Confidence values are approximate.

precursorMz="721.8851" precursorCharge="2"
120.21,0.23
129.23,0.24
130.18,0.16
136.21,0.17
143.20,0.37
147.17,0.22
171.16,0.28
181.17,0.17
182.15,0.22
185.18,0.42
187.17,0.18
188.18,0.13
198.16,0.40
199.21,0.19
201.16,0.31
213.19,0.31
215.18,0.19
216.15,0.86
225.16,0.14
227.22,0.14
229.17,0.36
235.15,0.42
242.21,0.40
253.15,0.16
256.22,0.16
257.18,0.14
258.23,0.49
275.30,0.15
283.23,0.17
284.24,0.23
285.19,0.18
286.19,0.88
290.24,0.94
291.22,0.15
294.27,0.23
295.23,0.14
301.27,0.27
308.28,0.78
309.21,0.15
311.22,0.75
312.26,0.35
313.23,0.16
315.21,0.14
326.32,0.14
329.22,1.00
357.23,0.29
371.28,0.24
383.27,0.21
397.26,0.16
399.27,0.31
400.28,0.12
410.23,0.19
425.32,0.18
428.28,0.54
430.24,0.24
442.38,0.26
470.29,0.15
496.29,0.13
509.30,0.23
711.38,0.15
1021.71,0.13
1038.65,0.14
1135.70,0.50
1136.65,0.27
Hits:
1. GIHPTLISDSFQK	confident, 99%
Mods: none
Theoretical neutral mass: 1441.7565 Da
Explained intensity: 25%
Bonds covered: 8 of 12
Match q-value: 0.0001
Protein: T-complex protein 1 subunit delta (551275, A0A7M7R9Q8)
Order not fixed by the main ion series: G1-I2, T5-I7, S8-D9
Matched peaks:
120.21,0.23 <Imm-F>
129.23,0.24 <y1-H2O>
130.18,0.16 <unassigned>
136.21,0.17 <unassigned>
143.20,0.37 <a2>
147.17,0.22 <y1>
171.16,0.28 <b2>
181.17,0.17 <unassigned>
182.15,0.22 <unassigned>
185.18,0.42 <unassigned>
187.17,0.18 <unassigned>
188.18,0.13 <unassigned>
198.16,0.40 <unassigned>
199.21,0.19 <unassigned>
201.16,0.31 <unassigned>
213.19,0.31 <unassigned>
215.18,0.19 <unassigned>
216.15,0.86 <unassigned>
225.16,0.14 <unassigned>
227.22,0.14 <unassigned>
229.17,0.36 <unassigned>
235.15,0.42 <unassigned>
242.21,0.40 <unassigned>
253.15,0.16 <unassigned>
256.22,0.16 <unassigned>
257.18,0.14 <unassigned>
258.23,0.49 <unassigned>
275.30,0.15 <y2>
283.23,0.17 <unassigned>
284.24,0.23 <unassigned>
285.19,0.18 <unassigned>
286.19,0.88 <unassigned>
290.24,0.94 <b3-H2O>
291.22,0.15 <unassigned>
294.27,0.23 <unassigned>
295.23,0.14 <unassigned>
301.27,0.27 <unassigned>
308.28,0.78 <b3>
309.21,0.15 <unassigned>
311.22,0.75 <unassigned>
312.26,0.35 <unassigned>
313.23,0.16 <unassigned>
315.21,0.14 <unassigned>
326.32,0.14 <unassigned>
329.22,1.00 <unassigned>
357.23,0.29 <unassigned>
371.28,0.24 <unassigned>
383.27,0.21 <unassigned>
397.26,0.16 <unassigned>
399.27,0.31 <unassigned>
400.28,0.12 <unassigned>
410.23,0.19 <unassigned>
425.32,0.18 <unassigned>
428.28,0.54 <unassigned>
430.24,0.24 <unassigned>
442.38,0.26 <unassigned>
470.29,0.15 <unassigned>
496.29,0.13 <unassigned>
509.30,0.23 <y4>
711.38,0.15 <y6>
1021.71,0.13 <b10>
1038.65,0.14 <y9>
1135.70,0.50 <y10>
1136.65,0.27 <y10 isotope>

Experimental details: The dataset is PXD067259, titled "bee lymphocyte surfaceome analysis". The sample is from Apis mellifera. Recorded for this sample: material: hemocytes; extract: cell-surface tryptic shaving peptides. Proteins were cut into peptides with trypsin. Fragmentation by HCD; spectra measured on Orbitrap Exploris 240. Fragment tolerance: 0.5 m/z.